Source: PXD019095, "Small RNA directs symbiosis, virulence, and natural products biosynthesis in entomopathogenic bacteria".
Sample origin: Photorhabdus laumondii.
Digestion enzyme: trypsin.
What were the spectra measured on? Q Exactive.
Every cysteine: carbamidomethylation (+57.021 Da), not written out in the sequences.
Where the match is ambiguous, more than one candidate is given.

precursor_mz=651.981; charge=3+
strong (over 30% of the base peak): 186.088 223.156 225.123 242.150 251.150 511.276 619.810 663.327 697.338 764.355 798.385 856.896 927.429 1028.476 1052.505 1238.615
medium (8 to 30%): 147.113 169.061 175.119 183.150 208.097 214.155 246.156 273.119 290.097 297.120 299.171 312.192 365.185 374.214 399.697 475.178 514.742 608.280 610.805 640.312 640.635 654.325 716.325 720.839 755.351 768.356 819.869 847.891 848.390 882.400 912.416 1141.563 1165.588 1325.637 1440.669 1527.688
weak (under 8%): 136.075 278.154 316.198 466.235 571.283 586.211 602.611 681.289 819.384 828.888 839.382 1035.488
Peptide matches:
1) IQGQSDSPLTETGEHQAR: 99%
PTMs: none
Molecular formula: C79H128N26O32
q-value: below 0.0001
Taxon: Photorhabdus laumondii
Order not shown by the fragments: I1-Q2
Annotated peaks: 175.119 = y1 | 186.088 = int. QG | 214.155 = a2 | 225.123 = b2-NH3 | 242.150 = b2 | 246.156 = y2 | 273.119 = int. GQS | 290.097 = int. SDS | 299.171 = b3 | 312.192 = int. PLT | 374.214 = y3 | 399.697 = y7++ | 511.276 = y4 | 514.742 = y9++ | 571.283 = y10++ | 610.805 = y11-H2O++ | 619.810 = y11++ | 640.312 = y5 | 654.325 = y12-H2O++ | 663.327 = y12++ | 697.338 = y6 | 716.325 = b7 | 720.839 = y13++ | 755.351 = y14-H2O++ | 764.355 = y14++ | 798.385 = y7 | 819.384 = y15-H2O++ | 819.869 = y15-NH3++ | 847.891 = y16-H2O++ | 848.390 = y16-NH3++ | 856.896 = y16++ | 912.416 = y17-NH3++ | 927.429 = y8 | 1028.476 = y9 | 1141.563 = y10 | 1238.615 = y11 | 1325.637 = y12 | 1440.669 = y13